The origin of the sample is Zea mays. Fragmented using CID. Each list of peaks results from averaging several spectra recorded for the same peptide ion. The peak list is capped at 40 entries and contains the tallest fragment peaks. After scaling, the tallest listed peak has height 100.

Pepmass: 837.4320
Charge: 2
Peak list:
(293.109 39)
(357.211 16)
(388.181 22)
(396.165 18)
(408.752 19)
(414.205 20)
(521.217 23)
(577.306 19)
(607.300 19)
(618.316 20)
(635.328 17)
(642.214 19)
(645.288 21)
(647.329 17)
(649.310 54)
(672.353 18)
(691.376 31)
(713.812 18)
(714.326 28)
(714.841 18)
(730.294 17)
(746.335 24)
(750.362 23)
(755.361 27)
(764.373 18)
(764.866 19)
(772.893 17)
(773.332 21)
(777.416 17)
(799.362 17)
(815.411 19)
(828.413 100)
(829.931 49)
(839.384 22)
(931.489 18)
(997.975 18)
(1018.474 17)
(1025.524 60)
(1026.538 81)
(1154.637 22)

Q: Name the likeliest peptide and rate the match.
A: EYLDKPALHETMVK
Assignment confidence: 99%

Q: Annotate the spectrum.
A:
precursor-18^2+	828.413
y9	1025.524
b5	649.310
b2	293.109
y12^2+	691.376
b13-18^2+	755.361
b6	746.335
b4	521.217
b3-18	388.181
y10^2+	577.306
y5	607.300
b13^2+ 13C	764.866
b13^2+	764.373
b12^2+	714.841
b7-18	799.362
y13^2+	772.893
LDK internal	357.211

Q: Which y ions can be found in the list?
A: y5, y9, y10, y12 and y13.

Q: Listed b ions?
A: b2, b4, b5, b6, b12 and b13.

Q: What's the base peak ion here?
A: Peak m/z 828.413 -> precursor-18^2+: the whole peptide after loss of water.

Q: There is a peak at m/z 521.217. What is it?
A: Peak at m/z 521.217, assigned b4: the first 4 residues (EYLD), charge 1+.